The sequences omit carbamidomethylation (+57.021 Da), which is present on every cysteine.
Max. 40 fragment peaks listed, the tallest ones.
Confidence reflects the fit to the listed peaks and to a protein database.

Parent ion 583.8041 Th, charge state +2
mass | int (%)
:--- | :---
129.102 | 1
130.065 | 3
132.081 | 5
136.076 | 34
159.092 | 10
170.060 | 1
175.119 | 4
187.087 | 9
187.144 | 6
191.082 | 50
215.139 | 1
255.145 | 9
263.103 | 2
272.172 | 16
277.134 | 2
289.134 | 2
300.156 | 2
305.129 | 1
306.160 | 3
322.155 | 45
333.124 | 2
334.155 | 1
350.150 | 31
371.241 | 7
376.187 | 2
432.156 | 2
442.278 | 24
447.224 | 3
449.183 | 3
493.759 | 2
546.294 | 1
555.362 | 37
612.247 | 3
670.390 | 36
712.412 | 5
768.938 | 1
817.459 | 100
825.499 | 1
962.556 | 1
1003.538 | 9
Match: YWFDIAVPR
Est. probability: 99%
Formula: C58H79N13O13 | Calculated mass: 1165.5920 Da | Mass error: +1.4 ppm | Matched intensity: 80% | Cleavages seen: 8 of 8 | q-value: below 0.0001 | Residues whose order the peaks leave open: none
Fragment ions: 817.46 (y7); 322.16 (a2); 555.36 (y5); 670.39 (y6); 136.08 (immonium Y); 350.15 (b2); 442.28 (y4); 272.17 (y2); 159.09 (immonium W); 255.15 (y2-NH3); 1003.54 (y8); 371.24 (y3); 175.12 (y1); 306.16 (WF-CO internal); 449.18 (WFD internal); 447.22 (FDIA internal); 612.25 (b4); 493.76 (y8-NH3++); 376.19 (FDI internal); 300.16 (DIA internal); 263.10 (FD internal); 334.16 (WF internal)

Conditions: The study covers Sulfurospirillum multivorans and Sulfurospirillum cavolei NBRC 109482. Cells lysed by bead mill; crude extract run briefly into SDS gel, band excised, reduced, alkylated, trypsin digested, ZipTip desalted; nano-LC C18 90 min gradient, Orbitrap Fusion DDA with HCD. Recorded for this sample: material: cells; extract: crude extract, short SDS gel cleanup. Protein cleavage by trypsin. Fragmentation was carried out by HCD, with Orbitrap Fusion as the instrument.